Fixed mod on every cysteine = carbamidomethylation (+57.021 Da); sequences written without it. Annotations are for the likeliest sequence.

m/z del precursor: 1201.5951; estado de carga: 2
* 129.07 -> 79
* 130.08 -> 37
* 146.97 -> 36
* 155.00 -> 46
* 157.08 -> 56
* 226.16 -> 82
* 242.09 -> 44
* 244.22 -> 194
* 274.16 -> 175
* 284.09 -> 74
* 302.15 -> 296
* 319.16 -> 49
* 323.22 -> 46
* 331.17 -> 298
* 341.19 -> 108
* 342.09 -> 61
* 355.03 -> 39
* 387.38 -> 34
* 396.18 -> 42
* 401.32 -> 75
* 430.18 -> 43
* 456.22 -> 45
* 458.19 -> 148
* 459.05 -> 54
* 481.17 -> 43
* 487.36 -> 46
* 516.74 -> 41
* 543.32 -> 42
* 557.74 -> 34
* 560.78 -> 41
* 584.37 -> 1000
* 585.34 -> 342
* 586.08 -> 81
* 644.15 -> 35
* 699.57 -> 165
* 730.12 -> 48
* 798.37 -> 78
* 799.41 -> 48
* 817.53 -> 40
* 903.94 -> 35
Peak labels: y2 +PK (244.22), y3 +S (331.17), y5 +GV (487.36), y6 +P (584.37), y7 +D (699.57), y8 +V (798.37), b2 +DW (302.15), b3 +V (401.32), b4 +G (458.19), y1-H2O (129.07), y2-H2O (226.16), b2-H2O (284.09), a2 (274.16), a5 (543.32), b4 isotope (459.05), y6 isotope (585.34), y8 isotope (799.41)
Peptide call: DWVGINGFLSQNCIVDPGVSPK
Posterior probability: 99%
Alternative assignments: none found
Mods: only the fixed ones; Calculated mass: 2401.1736 Da; Error: +0.8 ppm; Share of listed intensity explained: 75%; Cleavages seen: 9 of 21; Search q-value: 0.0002

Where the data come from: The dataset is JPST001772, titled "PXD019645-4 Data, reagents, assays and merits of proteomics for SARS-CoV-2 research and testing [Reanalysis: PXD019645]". enzyme=trypsin. Data acquired on Orbitrap Fusion Lumos. The fragment scans are low resolution (about ±0.5 m/z).